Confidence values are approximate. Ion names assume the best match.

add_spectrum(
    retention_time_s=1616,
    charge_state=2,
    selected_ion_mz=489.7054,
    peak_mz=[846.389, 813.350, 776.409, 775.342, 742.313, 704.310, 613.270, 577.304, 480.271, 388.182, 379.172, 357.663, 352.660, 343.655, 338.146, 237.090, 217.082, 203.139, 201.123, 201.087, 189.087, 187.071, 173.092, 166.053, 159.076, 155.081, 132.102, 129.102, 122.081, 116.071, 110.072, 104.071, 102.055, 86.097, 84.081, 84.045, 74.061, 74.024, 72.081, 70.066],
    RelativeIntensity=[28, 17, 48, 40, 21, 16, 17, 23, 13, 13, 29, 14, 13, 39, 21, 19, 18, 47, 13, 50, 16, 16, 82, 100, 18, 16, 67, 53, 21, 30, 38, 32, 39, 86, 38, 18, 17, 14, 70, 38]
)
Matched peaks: y1 +M[+15.9949] = 166.053, y2 +A = 237.090, b2 +AE = 201.087, b3 +H = 338.146, b5 +FQ = 613.270, b6 +E = 742.313, b7 +A = 813.350, a2 = 173.092, E-H2O immonium = 84.045, E immonium = 102.055, H immonium = 110.072
Candidates:
* AEHFQEAM[+15.9949] (prob. 99%)
Modified residues: oxidation on M8; Formula: C41H59N11O15S; Mass error: +5.1 ppm; Bonds covered: 5 of 7; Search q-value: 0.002; Source protein: 45 kDa calcium-binding protein (SDF4, Q9BRK5); Position in protein: 132-139; Measured neutral mass: 977.396 Da; Order not shown by the fragments: A1-E2, F4-Q5

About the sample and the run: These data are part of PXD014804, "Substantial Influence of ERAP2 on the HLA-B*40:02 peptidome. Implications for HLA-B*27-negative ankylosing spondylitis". The sample originates from Homo sapiens. Sample details: strain: HMy2.C1R transfected with HLA-B*40:02; material: B lymphoblastoid cells; extract: HLA class I-bound peptides (W6/32 immunoaffinity, acid elution). The peptides were analyzed without enzymatic digestion. Fragmentation by HCD; spectra measured on Q Exactive.